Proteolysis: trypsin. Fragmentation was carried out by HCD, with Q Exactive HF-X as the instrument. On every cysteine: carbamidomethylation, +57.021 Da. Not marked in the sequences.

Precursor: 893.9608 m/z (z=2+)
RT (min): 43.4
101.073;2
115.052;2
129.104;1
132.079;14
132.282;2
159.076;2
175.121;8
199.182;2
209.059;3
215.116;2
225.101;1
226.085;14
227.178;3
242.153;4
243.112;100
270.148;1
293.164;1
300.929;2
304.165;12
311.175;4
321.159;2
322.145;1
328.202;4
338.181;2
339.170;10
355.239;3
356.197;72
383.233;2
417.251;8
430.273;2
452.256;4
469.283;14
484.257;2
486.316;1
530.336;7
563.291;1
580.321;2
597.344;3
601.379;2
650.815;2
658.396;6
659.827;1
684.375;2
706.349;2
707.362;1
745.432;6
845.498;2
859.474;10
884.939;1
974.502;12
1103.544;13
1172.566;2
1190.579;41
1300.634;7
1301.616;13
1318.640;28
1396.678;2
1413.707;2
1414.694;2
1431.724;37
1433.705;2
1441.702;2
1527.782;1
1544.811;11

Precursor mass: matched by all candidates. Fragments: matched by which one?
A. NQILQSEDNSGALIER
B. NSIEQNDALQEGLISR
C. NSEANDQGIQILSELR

Choice A (NQILQSEDNSGALIER).

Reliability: 99%
Assigned peaks: y1 = 175.121, y2 = 304.165, y3 = 417.251, y4 = 530.336, y5 = 601.379, y6 = 658.396, y7 = 745.432, y8 = 859.474, y9 = 974.502, y10 = 1103.544, y11 = 1190.579, y12 = 1318.640, y12^2+ = 659.827, y13 = 1431.724, y14 = 1544.811, b2 = 243.112, b3 = 356.197, b4 = 469.283, b5 = 597.344, b6 = 684.375, y11-H2O = 1172.566, y12-H2O = 1300.634, y12-NH3 = 1301.616, y12-H2O^2+ = 650.815, y13-H2O = 1413.707, y13-NH3 = 1414.694, y13-H2O^2+ = 707.362, y14-NH3 = 1527.782, b2-H2O = 225.101, b2-NH3 = 226.085, b3-NH3 = 339.170, b4-NH3 = 452.256, b5-NH3 = 580.321, a2 = 215.116, a3 = 328.202, internal IL-CO = 199.182, internal IL = 227.178, internal QI = 242.153, internal QIL = 355.239, imm. Q = 101.073